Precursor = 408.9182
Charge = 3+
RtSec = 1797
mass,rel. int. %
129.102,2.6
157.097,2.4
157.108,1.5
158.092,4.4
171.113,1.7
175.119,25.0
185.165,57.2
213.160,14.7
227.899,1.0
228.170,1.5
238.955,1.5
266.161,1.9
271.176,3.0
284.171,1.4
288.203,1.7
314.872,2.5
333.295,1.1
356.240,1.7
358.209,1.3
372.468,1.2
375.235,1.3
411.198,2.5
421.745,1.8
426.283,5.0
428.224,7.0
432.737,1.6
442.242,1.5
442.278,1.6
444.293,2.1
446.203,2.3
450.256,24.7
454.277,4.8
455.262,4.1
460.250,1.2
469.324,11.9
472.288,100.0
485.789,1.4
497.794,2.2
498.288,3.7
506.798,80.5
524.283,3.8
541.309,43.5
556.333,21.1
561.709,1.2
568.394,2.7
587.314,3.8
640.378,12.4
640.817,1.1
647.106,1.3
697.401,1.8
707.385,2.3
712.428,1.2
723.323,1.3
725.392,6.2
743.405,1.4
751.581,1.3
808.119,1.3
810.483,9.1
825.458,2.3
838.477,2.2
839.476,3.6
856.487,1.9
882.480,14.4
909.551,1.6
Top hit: LVIGVRDPSLR
Chance of being right: 99%
Modifications: none; Elemental formula: C54H97N17O15; Calculated monoisotopic mass: 1223.7350 Da; Error: -1.8 ppm; Share of listed intensity explained: 74%; Bonds covered: 9 of 10; Residues whose order the peaks leave open: V5-R6
Peak annotations:
  129.102 internal GV-CO
  157.097 internal GV
  157.108 y1-H2O
  158.092 y1-NH3
  171.113 internal IG
  175.119 y1
  185.165 a2
  213.160 b2
  271.176 y2-NH3
  288.203 y2
  358.209 y3-NH3
  375.235 y3
  421.745 y7++
  426.283 internal IGVR
  428.224 internal GVRD
  450.256 y8++
  454.277 y4-H2O
  455.262 y4-NH3
  472.288 y4
  497.794 y9-H2O++
  498.288 y9-NH3++
  506.798 y9++
  556.333 y10++
  587.314 y5
  825.458 y7-NH3
  882.480 y8-NH3

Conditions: The peptides come from proteins digested with trypsin. The mass spectrometer used for acquisition was Q Exactive.